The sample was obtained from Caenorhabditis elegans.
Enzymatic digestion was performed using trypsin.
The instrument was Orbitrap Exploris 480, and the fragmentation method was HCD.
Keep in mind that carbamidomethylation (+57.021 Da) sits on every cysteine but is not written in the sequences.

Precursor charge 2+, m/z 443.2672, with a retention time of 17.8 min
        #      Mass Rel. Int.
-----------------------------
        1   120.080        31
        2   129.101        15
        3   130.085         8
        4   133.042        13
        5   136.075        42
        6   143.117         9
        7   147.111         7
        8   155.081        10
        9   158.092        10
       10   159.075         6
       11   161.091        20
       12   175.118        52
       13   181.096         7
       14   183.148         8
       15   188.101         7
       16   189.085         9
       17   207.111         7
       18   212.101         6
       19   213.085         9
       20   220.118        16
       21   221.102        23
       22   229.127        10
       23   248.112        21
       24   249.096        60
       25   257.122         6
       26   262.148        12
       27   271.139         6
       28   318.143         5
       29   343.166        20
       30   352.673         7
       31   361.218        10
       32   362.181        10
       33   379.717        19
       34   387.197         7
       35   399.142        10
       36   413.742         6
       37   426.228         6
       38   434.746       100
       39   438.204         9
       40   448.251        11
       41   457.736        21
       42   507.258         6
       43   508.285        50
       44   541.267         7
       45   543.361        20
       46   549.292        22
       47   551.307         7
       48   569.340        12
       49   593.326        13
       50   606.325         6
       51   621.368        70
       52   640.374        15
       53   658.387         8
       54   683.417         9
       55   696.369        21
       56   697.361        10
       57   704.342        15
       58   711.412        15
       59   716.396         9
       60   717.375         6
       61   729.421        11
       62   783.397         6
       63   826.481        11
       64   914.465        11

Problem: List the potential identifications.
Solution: RADLLAAR
Chance of being right: 99%

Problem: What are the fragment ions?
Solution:
* 158.09 = y1-17
* 175.12 = y1
* 220.12 = b4-17^2+
* 229.13 = y2-17
* 343.17 = b3
* 434.75 = precursor-17^2+
* 543.36 = y5
* 569.34 = b5
* 640.37 = b6
* 658.39 = y6
* 683.42 = a7
* 711.41 = b7
* 729.42 = y7

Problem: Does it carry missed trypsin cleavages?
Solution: The number of missed sites is 1: after R1.

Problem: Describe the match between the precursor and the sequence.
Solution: Expected m/z 443.2669; deviation +0.7 ppm.

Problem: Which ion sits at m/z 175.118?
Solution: That's y1 at m/z 175.118, in other words the last residue (R), charge 1+.